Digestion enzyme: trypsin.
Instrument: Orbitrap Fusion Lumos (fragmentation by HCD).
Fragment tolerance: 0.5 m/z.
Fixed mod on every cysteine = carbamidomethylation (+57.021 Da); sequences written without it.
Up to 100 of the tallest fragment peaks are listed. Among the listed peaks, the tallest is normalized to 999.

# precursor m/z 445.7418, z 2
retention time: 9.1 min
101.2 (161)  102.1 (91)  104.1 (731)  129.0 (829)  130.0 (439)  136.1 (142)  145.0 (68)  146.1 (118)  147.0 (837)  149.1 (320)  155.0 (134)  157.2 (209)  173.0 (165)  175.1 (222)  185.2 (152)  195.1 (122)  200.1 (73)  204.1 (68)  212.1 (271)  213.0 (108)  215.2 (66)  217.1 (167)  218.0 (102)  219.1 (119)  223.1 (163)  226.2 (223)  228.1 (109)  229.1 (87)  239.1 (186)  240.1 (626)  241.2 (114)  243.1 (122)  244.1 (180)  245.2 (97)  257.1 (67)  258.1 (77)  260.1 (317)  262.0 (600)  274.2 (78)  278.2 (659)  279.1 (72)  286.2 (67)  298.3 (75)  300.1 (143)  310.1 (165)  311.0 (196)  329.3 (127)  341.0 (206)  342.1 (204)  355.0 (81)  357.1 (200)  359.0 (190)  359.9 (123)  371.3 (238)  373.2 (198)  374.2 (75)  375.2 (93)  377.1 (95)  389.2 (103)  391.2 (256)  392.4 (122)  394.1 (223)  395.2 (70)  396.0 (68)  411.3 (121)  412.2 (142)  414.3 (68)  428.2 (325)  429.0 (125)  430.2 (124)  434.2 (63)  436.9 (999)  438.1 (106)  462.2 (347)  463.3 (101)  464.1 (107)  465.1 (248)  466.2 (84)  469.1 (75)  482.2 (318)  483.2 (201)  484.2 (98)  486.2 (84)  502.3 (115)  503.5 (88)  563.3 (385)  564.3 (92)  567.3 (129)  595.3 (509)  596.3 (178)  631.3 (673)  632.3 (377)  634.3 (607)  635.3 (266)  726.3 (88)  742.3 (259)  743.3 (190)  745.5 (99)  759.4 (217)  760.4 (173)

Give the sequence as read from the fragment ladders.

In neutral form, the 2+ precursor at m/z 445.7418 has a mass of 889.469 Da.

y fragments, read from the C-terminus, starting with one water and one proton (19.018):
y1 147.0: +128.0 = K/Q
y2 278.2: +131.2 = M
y3 391.2: +113.0 = L/I
y4 462.2: +71.0 = A
y5 563.3: +101.1 = T
y6 634.3: +71.0 = A
From the last y ion up to MH+: 256.2 = perhaps K/Q + K/Q

These steps get as far as [256.2 Da]ATALM(K/Q), leaving the gaps open. L stands for leucine or isoleucine, which have the same mass.

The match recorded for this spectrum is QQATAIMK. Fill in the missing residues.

The gap of 256.2 is QQ, calculated 256.117.
Calculated mass 889.469 Da; observed 889.469 Da.

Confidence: 99%
Interpreted peaks:
immonium M 104.1
y1-H2O 129.0
y1 147.0
b2-H2O 239.1
b2-NH3 240.1
b2 257.1
y2-H2O 260.1
y2 278.2
a3 300.1
b3-H2O 310.1
b3-NH3 311.0
y3-H2O 373.2
y3 391.2
b4-NH3 412.2
parent-H2O++ 436.9
y4 462.2
y4 iso1 463.3
b5-H2O 482.2
y5 563.3
y5 iso1 564.3
b6-H2O 595.3
y6 634.3
y6 iso1 635.3
b7-H2O 726.3